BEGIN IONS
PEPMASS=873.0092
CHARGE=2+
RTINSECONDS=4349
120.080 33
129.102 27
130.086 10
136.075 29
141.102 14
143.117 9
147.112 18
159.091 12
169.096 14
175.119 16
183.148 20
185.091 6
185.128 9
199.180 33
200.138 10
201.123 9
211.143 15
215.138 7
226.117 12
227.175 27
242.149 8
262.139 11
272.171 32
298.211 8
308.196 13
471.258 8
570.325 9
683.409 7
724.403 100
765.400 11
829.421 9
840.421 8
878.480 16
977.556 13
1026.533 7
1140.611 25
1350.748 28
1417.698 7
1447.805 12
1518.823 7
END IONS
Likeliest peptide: LIAPPIYVLSTTTLDK (99%)
Modifications: none
Precursor mass error: +0.9 ppm
Cleavages seen: 9 of 15
Protein match: S1 motif domain-containing protein (PTTT1_LOCUS52902, A0A8J9X8M4)
Position in protein: 241-256
Taxon: Phaeodactylum tricornutum
Observed mass: 1744.004 Da
Ion assignments: 129.10 (y1-H2O) | 130.09 (y1-NH3) | 136.08 (imm Y) | 141.10 (internal-AP-CO) | 147.11 (y1) | 169.10 (internal-AP) | 183.15 (internal-PI-CO) | 185.13 (internal-IA) | 199.18 (a2) | 201.12 (internal-LS) | 211.14 (internal-PI) | 215.14 (internal-TL) | 227.18 (b2) | 262.14 (y2) | 298.21 (b3) | 308.20 (internal-PPI) | 471.26 (internal-PPIY) | 570.33 (internal-PPIYV) | 683.41 (internal-PPIYVL) | 724.40 (y13^2) | 765.40 (y7) | 878.48 (y8) | 977.56 (y9) | 1140.61 (y10) | 1350.75 (y12) | 1447.81 (y13) | 1518.82 (y14)

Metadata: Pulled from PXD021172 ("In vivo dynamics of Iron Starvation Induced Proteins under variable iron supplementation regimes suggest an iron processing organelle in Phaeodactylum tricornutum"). organism=Phaeodactylum tricornutum. Experimental condition: material: cells. Peptides were produced with trypsin as the protease. The instrument in this experiment was Q Exactive Plus.